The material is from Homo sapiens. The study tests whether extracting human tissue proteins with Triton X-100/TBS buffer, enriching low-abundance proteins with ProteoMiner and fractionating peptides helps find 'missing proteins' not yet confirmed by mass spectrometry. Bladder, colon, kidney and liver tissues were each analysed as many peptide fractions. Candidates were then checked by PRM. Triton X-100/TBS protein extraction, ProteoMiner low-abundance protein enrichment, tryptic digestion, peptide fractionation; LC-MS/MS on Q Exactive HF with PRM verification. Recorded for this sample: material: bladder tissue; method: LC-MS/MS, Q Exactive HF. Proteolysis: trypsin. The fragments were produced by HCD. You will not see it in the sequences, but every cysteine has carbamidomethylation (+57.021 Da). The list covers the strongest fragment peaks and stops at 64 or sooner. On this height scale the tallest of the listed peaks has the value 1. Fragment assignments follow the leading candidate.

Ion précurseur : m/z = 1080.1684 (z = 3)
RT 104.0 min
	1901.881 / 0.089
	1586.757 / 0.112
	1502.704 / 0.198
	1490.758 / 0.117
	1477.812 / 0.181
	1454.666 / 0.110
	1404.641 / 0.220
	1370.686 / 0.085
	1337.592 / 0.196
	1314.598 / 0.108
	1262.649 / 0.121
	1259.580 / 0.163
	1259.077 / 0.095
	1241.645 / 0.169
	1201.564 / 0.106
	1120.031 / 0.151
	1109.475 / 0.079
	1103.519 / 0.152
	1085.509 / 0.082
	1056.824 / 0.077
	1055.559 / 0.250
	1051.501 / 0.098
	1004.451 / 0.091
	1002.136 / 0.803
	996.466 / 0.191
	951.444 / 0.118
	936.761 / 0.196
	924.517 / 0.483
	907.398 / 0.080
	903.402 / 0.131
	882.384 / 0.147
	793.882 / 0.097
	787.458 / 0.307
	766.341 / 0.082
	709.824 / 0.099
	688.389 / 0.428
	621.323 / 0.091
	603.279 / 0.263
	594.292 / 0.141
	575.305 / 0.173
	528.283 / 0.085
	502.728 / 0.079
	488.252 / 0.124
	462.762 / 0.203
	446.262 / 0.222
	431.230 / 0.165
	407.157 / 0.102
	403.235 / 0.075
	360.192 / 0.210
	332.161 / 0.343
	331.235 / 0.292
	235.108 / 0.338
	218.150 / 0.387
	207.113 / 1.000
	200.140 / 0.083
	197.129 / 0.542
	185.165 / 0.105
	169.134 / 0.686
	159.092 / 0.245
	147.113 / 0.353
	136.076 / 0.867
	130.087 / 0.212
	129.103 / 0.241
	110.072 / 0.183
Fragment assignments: 147.113 = y(1) +K, 218.150 = y(2) +A, 331.235 = y(3) +I, 446.262 = y(4) +D, 575.305 = y(5) +E, 688.389 = y(6) +L, 787.458 = y(7) +V, 924.517 = y(8) +H, 462.762 = y(8)++, 1055.559 = y(9) +M, 528.283 = y(9)++, 1241.645 = y(10) +W, 621.323 = y(10)++, 1370.686 = y(11) +E, 1586.757 = y(13) +SE, 793.882 = y(13)++, 1901.881 = y(15) +WE, 951.444 = y(15)++, 1051.501 = y(17)++ +TV, 1120.031 = y(18)++ +H, 1201.564 = y(19)++ +Y, 1259.077 = y(20)++ +D, 1404.641 = y(22)++ +YQ, 1502.704 = y(24)++ +PV, 1002.136 = y(24)+++, 235.108 = b(2) +AY, 332.161 = b(3) +P, 431.230 = b(4) +V, 594.292 = b(5) +Y, 129.103 = y(1)-H2O, 130.087 = y(1)-NH3, 200.140 = y(2)-H2O, 1314.598 = y(21)-NH3++, 207.113 = a(2), 403.235 = a(4), 169.134 = int PV-CO, 197.129 = int PV, 360.192 = int YPV, 407.157 = int YQD, 488.252 = int PVYQ, 603.279 = int PVYQD, 766.341 = int PVYQDY, 110.072 = imm(H), 136.076 = imm(Y), 159.092 = imm(W), 1259.580 = y(20)++ isotope
Rank 1: AYPVYQDYHTVWESEEWMHVLEDIAK (0.99)
Formula: C150H208N34O45S; Matched intensity: 84%; Cleavages seen: 21 of 25; From protein: COMM domain-containing protein 8 (COMMD8, Q9NX08); Protein positions: 35-60; Measured neutral mass: 3237.483 Da; Order not fixed by the main ion series: A1-Y2, T10-V11, W12-E13, S14-E15